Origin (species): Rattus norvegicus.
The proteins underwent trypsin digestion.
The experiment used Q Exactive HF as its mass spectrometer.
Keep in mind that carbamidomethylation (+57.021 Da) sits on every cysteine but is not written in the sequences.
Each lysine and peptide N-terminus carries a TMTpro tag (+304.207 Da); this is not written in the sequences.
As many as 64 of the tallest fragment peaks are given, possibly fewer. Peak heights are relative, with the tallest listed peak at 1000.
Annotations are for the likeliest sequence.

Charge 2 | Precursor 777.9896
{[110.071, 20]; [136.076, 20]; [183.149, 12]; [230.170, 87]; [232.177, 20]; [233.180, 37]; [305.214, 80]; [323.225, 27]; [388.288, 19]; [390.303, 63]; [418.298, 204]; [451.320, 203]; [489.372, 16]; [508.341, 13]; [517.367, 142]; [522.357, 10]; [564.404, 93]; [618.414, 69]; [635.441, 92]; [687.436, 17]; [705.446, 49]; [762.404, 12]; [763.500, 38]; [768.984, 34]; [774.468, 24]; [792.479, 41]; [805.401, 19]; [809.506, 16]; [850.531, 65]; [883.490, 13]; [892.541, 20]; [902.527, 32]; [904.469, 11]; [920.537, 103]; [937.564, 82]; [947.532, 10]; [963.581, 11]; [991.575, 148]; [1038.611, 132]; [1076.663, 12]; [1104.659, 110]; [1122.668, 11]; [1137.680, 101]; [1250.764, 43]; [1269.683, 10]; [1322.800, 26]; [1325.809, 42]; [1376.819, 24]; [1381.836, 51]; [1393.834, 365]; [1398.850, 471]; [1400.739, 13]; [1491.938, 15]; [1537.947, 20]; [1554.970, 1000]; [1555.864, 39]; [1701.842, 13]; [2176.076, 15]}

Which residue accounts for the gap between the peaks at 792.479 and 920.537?
A residue mass of 128.059, that of glutamine (Q), matches the observed gap of 128.058.

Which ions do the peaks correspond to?
  305.214 cleaved tag
  390.303 a1+
  418.298 b1+
  451.320 y1+
  489.372 a2+
  517.367 b2+
  564.404 y2+
  618.414 b3+
  635.441 y3+
  687.436 b4-H2O+
  705.446 b4+
  763.500 y4+
  768.984 p-H2O++
  774.468 b5-H2O+
  792.479 b5+
  850.531 y5+
  892.541 a6+
  902.527 b6-H2O+
  920.537 b6+
  937.564 y6+
  963.581 a7+
  991.575 b7+
  1038.611 y7+
  1076.663 a8+
  1104.659 b8+
  1137.680 y8+
  1554.970 p+

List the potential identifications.
LVTSSQALK
ID confidence: high

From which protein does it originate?
Spectrin repeat containing nuclear envelope protein 1 (Syne1, A0ABK0LEP2), residues 872 to 880 (not unique: other genes encoding it, 2).

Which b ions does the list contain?
b1, b2, b3, b4, b5, b6, b7 and b8.